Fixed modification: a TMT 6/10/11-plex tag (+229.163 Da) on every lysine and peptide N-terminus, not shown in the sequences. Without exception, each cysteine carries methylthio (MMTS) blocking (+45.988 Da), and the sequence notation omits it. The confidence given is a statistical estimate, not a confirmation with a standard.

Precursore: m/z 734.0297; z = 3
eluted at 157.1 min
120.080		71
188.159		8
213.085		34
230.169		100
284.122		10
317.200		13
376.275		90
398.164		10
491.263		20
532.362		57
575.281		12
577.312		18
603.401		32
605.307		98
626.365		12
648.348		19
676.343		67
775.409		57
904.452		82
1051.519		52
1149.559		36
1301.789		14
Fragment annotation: [(376.275, "y1"), (532.362, "y3"), (603.401, "y4"), (1149.559, "y9"), (575.281, "y9++"), (317.200, "b1"), (491.263, "b3"), (605.307, "b4"), (676.343, "b5"), (775.409, "b6"), (904.452, "b7"), (1051.519, "b8"), (577.312, "a4"), (648.348, "a5"), (213.085, "int PD"), (284.122, "int PDA"), (398.164, "int PDAN"), (120.080, "imm F"), (230.169, "whole tag")]
First choice: SSSNAVEFPDANCAGVK, probability 99%
Mods: only the fixed ones
Formula: C87[13C]8H152N22[15N]2O31S2
Precursor error: -1.5 ppm
Matched intensity: 96%
Bonds covered: 10 of 16
From protein: Leucine zipper protein 1 (Luzp1, Q9ESV1)
Protein positions: 724-740
Stretches of unproven order: P9-C13, G15-V16

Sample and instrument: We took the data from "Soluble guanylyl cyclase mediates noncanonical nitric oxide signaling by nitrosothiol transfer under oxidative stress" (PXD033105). Species in the dataset: Mus musculus and Rattus norvegicus. The study asks how soluble guanylyl cyclase (GC1) alpha subunit transfers nitrosothiols to other proteins (transnitrosation) under oxidative stress, including to oxidized thioredoxin 1 and RhoA. Cysteine S-nitrosation targets were identified by TMT-labelled quantitative proteomics with biotin-switch enrichment of modified peptides. Protein digestion was performed with trypsin. MS used: Q Exactive HF.